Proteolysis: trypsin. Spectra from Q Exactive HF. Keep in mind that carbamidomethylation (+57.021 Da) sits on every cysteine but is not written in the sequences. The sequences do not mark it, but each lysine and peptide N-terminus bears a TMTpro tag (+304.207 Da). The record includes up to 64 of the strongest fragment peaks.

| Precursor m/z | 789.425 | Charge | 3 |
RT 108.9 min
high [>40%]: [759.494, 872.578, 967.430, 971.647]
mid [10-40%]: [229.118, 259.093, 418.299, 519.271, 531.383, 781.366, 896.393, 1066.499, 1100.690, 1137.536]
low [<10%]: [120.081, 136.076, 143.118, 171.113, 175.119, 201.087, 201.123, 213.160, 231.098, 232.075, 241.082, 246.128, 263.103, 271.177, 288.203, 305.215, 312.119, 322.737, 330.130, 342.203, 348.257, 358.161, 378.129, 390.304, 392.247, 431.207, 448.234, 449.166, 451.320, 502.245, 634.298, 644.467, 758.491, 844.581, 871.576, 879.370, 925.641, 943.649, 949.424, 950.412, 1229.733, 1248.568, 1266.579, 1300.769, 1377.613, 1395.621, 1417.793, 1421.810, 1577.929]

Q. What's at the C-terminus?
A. R, that is, arginine.

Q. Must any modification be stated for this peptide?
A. No, none to report.

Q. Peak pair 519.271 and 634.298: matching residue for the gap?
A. The residue matching the gap of 115.027 is aspartate (D), residue mass 115.027.

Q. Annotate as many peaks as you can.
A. {"y1 +R": 175.12, "y2 +I": 288.20, "y3 +C": 448.23, "y4 +A": 519.27, "y5 +D": 634.30, "y6 +F": 781.37, "y7 +D": 896.39, "y8 +A": 967.43, "y9 +V": 1066.50, "y10 +A": 1137.54, "y11 +E": 1266.58, "y12 +E": 1395.62, "b1 +I": 418.30, "b2 +L": 531.38, "b3 +L": 644.47, "b4 +D": 759.49, "b5 +L": 872.58, "b6 +V": 971.65, "b7 +E": 1100.69, "b8 +E": 1229.73, "b9 +A": 1300.77, "y2-NH3": 271.18, "y3-NH3": 431.21, "y4-NH3": 502.25, "y7-NH3": 879.37, "y8-H2O": 949.42, "y8-NH3": 950.41, "y11-H2O": 1248.57, "y12-H2O": 1377.61, "a1": 390.30, "a5": 844.58, "a6": 943.65, "AV-CO internal": 143.12, "AV internal": 171.11, "EA internal": 201.09, "LD-CO internal": 201.12, "LV internal": 213.16, "LD internal": 229.12, "EE-CO internal": 231.10, "AC internal": 232.08, "EE-H2O internal": 241.08, "EE internal": 259.09, "DF internal": 263.10, "EEA-H2O internal": 312.12, "EEA internal": 330.13, "LLD internal": 342.20, "VEE internal": 358.16, "DFD internal": 378.13, "ADFD internal": 449.17, "immonium F": 120.08, "cleaved tag": 305.22}

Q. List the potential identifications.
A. ILLDLVEEAVADFDACIR
Confidence in the match: almost certain
Other possibilities: none

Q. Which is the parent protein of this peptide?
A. Mitochondrial import receptor subunit TOM70 (Tomm70, Q75Q39), residues 414 to 431.

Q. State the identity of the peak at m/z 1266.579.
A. The peak at m/z 1266.579 is the ion y11, which here means the last 11 residues (EAVADFDACIR), charge 1+.

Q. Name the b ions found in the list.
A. b1, b2, b3, b4, b5, b6, b7, b8 and b9.